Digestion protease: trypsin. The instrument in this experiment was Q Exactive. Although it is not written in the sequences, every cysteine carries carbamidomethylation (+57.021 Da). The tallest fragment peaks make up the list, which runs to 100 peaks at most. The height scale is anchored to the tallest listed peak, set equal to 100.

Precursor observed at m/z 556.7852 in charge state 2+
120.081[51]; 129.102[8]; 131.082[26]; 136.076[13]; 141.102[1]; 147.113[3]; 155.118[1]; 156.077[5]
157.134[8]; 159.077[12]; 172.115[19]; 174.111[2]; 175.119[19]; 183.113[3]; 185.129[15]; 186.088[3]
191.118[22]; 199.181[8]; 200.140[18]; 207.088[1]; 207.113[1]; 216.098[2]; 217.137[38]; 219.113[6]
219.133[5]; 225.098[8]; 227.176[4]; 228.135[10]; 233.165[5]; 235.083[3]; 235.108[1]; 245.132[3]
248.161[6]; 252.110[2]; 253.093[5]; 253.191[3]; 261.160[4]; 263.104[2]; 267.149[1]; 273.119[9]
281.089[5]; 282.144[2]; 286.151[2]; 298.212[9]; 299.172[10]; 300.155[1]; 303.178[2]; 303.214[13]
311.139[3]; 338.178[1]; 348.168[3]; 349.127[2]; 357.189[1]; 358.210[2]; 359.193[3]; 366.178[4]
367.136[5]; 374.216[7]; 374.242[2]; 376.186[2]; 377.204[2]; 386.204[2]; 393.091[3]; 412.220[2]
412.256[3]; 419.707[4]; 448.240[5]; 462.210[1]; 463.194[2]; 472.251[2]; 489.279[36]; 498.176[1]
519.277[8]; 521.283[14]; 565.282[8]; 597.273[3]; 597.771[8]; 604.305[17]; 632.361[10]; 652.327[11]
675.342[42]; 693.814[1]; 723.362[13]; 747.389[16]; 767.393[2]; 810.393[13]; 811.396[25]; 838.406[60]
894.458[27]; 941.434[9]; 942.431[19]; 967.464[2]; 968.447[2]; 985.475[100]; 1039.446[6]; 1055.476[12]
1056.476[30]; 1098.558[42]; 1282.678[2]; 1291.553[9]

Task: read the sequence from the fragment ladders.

The precursor is at m/z 556.7852, its charge is 2+, and its neutral mass is 1111.556 Da.

y ions, from the C-terminus, starting at water plus a proton (19.018):
y1 147.113: +128.095 = K
y2 248.161: +101.048 = T
y3 377.204: +129.043 = E
y4 448.240: +71.036 = A
y5 519.277: +71.037 = A
y6 632.361: +113.084 = L/I
y7 747.389: +115.028 = D
y8 894.458: +147.069 = F
Taking the last y ion from MH+ leaves 218.11 = a gap consistent with A + F

Reading from the N-terminal end, the b series starts at a proton (1.007):
b2 219.113: +218.106 = a gap consistent with A + F
b3 366.178: +147.065 = F

Result: {218.106}FDLAAETK, incomplete where a mass is shown. Read L as L or I.

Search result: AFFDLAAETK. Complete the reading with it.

- AF: calculated 218.106, observed 218.106
The whole peptide comes to 1111.555 Da, against 1111.556 measured.

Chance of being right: 0.99
Annotation:
147.113	y1
248.161	y2
377.204	y3
448.240	y4
519.277	y5
632.361	y6
747.389	y7
894.458	y8
219.113	b2
366.178	b3
129.102	y1-18
359.193	y3-18
348.168	b3-18
463.194	b4-18
191.118	a2
120.081	F immonium
Probably co-isolated: SANIALIFYADGEKR [z=3] - b2 159.077, y1 175.119, b3 273.119, y2 303.214, b4 386.204, y4 489.279, y5 604.305, y6 675.342, y7 838.406, y8 985.475, y9 1098.558, y11 1282.678